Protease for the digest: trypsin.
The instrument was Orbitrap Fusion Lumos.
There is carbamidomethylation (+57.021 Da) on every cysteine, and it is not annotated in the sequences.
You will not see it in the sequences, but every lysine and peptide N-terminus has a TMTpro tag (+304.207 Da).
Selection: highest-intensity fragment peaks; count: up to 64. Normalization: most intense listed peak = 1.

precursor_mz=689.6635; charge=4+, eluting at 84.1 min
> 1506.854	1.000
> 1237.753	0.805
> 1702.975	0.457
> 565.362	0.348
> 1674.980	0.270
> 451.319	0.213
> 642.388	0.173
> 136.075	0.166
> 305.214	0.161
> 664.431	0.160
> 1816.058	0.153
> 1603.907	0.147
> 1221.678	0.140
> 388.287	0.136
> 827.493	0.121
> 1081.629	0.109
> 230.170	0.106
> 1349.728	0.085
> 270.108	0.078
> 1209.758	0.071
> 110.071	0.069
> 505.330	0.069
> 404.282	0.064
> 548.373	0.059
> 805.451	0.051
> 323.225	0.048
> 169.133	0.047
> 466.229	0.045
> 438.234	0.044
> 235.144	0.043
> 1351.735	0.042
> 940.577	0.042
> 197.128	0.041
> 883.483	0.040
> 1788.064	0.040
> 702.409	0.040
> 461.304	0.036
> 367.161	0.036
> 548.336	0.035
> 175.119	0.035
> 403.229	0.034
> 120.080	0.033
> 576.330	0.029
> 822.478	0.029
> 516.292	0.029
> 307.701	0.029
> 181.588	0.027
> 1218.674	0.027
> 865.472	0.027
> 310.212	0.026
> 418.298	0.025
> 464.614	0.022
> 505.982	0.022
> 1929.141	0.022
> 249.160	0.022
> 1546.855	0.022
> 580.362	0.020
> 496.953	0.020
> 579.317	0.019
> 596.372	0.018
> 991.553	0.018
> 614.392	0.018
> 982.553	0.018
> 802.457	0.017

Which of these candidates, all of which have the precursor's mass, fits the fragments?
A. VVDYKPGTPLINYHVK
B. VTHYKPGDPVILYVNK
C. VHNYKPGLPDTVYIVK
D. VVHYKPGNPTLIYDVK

VTHYKPGDPVILYVNK, choice B. Compare the matched b and y ions: 2 for A, 18 for B, 2 for C and 2 for D.

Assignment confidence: 99%
Labelled peaks: [(110.071, "immonium H"), (136.075, "immonium Y"), (169.133, "internal PV-CO"), (197.128, "internal PV"), (270.108, "internal PGD"), (305.214, "intact tag"), (310.212, "internal PVI"), (367.161, "internal PGDP"), (403.229, "b4++"), (404.282, "b1"), (451.319, "y1"), (464.614, "b7+++"), (466.229, "internal PGDPV"), (505.330, "b2"), (548.336, "y2-NH3"), (565.362, "y2"), (579.317, "internal PGDPVI"), (596.372, "internal YK"), (614.392, "a3"), (642.388, "b3"), (664.431, "y3"), (702.409, "y10-H2O++"), (802.457, "b9++"), (805.451, "b4"), (827.493, "y4"), (940.577, "y5"), (1209.758, "a5"), (1237.753, "b5"), (1506.854, "b8"), (1603.907, "b9"), (1674.980, "a10"), (1702.975, "b10"), (1788.064, "a11"), (1816.058, "b11"), (1929.141, "b12")]